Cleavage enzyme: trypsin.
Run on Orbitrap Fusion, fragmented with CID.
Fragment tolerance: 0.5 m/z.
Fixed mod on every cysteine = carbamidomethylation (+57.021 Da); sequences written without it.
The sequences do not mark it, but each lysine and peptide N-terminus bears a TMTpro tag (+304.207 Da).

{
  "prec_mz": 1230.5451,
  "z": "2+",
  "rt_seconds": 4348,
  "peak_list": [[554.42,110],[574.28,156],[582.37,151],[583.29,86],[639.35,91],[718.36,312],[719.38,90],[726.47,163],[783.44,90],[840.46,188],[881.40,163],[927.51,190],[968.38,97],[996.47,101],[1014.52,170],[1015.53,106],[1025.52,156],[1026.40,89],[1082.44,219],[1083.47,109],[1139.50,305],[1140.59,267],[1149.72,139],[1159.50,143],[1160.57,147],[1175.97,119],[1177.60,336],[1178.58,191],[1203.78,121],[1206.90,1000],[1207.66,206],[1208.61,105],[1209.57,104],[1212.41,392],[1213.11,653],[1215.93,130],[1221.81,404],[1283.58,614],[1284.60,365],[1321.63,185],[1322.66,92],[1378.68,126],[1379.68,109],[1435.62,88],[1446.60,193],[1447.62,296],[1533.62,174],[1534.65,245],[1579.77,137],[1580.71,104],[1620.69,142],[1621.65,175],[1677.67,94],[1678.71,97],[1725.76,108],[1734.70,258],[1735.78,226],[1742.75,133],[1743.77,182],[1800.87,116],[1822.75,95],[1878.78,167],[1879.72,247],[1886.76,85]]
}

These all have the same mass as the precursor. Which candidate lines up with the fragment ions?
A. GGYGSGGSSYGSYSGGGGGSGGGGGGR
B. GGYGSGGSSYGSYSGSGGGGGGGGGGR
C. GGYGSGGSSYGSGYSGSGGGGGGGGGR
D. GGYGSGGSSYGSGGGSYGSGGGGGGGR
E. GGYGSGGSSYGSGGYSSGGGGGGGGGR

Candidate D, GGYGSGGSSYGSGGGSYGSGGGGGGGR.

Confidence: 0.99
Explained peaks: 1283.58 = y17; 1221.81 = precursor-H2O(2+); 1284.60 = y17 M+1; 1177.60 = b10; 718.36 = y10; 1139.50 = y15; 1140.59 = y15 M+1; 1734.70 = y22; 1735.78 = y22 M+1; 1082.44 = y14; 1446.60 = y18; 1178.58 = b10 M+1; 927.51 = b8; 840.46 = b7; 1321.63 = b12; 1621.65 = y20 M+1; 1533.62 = y19; 1014.52 = b9; 1878.78 = y24; 881.40 = y11; 726.47 = b5; 1025.52 = y13; 574.28 = y8; 582.37 = b3; 1159.50 = b10-H2O; 1620.69 = y20; 1579.77 = b16; 1742.75 = b17; 1378.68 = b13; 554.42 = a3; 1379.68 = b13 M+1; 1083.47 = y14 M+1; 1015.53 = b9 M+1; 1580.71 = b16 M+1; 996.47 = b9-H2O; 968.38 = y12; 1678.71 = y21 M+1; 1677.67 = y21; 1322.66 = b12 M+1; 639.35 = b4; 783.44 = b6; 719.38 = y10 M+1; 1026.40 = y13 M+1; 1435.62 = b14; 1886.76 = b19